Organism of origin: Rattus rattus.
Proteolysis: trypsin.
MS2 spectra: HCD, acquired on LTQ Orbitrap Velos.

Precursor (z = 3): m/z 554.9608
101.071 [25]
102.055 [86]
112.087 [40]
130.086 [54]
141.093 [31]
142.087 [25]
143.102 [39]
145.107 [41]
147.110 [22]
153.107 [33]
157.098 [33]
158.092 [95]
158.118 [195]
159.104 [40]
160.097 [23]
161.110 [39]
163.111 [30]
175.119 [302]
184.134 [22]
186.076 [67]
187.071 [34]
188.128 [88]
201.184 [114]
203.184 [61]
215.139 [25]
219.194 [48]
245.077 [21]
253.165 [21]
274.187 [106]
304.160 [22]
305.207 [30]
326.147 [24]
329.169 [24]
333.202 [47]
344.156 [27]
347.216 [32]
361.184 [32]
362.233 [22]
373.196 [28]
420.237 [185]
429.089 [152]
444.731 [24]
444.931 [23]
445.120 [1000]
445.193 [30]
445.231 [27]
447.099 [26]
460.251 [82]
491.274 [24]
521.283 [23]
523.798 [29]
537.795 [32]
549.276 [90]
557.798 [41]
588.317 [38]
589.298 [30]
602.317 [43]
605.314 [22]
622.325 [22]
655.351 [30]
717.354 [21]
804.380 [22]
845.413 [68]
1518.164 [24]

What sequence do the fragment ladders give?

Precursor m/z 554.9608 at 3+ works out to 1661.861 Da neutral mass.

Beginning at water plus a proton (19.018), read the y ions from the C-terminus:
y1 175.119: +156.101 = R
y2 304.160: +129.041 = E
y3 361.184: +57.024 = G
y4 460.251: +99.067 = V
y5 589.298: +129.047 = E
y6 717.354: +128.056 = Q
y ion 845.413: +128.059 = a mass that would fit Q, or A + G
MH+ exceeds the last y ion by 817.45, corresponding to a gap, not read here

Reading from the N-terminal end, the b series starts at a proton (1.007):
b1 420.237: +419.230 = D with the terminal +304.21
b2 549.276: +129.039 = E

Between the cleavages of b 549.276 and y 845.413, by the precursor mass: 269.19 = a mass that would fit L/I + R

So far the sequence reads (itraq8)-DE(269.19 Da)(128.059 Da)QEVGER, with masses in place of the unread parts.

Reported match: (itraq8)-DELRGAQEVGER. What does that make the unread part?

269.19 = LR (calculated 269.185)
128.059 = GA (calculated 128.059)
Total: 1661.864 Da calculated, 1661.861 Da from the precursor.

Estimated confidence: 0.99
Peak assignments:
101.071 → immonium Q
102.055 → immonium E
112.087 → immonium R-NH3
158.092 → y(1)-NH3
175.119 → y(1)
304.160 → y(2)
305.207 → cleaved tag
344.156 → y(3)-NH3
361.184 → y(3)
420.237 → b(1)
460.251 → y(4)
521.283 → a(2)
537.795 → b(7)^2+
549.276 → b(2)
557.798 → y(10)^2+
589.298 → y(5)
602.317 → b(8)^2+
622.325 → y(11)^2+
717.354 → y(6)
845.413 → y(8)